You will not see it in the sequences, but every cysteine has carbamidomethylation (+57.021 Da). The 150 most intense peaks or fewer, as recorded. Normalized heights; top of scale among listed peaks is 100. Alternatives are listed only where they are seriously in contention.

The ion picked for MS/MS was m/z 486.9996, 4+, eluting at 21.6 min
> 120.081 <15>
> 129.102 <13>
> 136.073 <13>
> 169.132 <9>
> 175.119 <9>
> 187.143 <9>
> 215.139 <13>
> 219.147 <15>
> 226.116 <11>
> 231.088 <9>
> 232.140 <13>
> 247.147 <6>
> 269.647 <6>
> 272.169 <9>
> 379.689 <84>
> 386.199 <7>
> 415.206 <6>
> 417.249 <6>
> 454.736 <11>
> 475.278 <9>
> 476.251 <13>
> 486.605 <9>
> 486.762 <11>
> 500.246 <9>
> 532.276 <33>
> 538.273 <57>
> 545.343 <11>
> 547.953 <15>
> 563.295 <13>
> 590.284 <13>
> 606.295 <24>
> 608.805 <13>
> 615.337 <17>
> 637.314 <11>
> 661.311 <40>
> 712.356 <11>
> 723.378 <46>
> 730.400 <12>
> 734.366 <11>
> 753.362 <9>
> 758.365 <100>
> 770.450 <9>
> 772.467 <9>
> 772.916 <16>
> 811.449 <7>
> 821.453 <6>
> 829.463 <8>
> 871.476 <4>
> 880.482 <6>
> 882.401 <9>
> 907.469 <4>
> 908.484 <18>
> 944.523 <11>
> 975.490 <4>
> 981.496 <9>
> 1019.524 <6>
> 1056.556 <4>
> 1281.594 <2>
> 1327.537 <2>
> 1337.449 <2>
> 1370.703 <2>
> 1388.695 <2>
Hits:
#1 SSEPVSEERPIPVPHER 99%
PTMs: none | Monoisotopic mass: 1943.9701 Da | Mass error: -0.4 ppm | Intensity explained: 24% | Backbone bonds with an ion: 9 of 16 | Observed mass: 1943.969 Da
Labelled peaks: 175.119 [y1], 538.273 [y4], 547.953 [b15 3+], 606.295 [b11 2+], 615.337 [y10 2+], 723.378 [y12 2+], 772.916 [y13 2+], 821.453 [y14 2+], 829.463 [y7-H2O], 944.523 [y8]

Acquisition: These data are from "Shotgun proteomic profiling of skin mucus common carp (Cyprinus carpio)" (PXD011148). Species sampled: Cyprinus carpio. Mucus solubilized in urea/thiourea/CHAPS lysis buffer, sonicated; 1D SDS-PAGE, silver staining, in-gel trypsin digestion; nano-LC on a 25 cm PepMap C18 column, TripleTOF 5600+ with IDA library runs and SWATH quantification. Recorded for this sample: material: skin mucus; treatment: Ichthyophthirius multifiliis exposure by cohabitation; time: 9 days post-exposure; group: exposed 9 days. Digested with trypsin. The peptides were measured on TripleTOF 5600.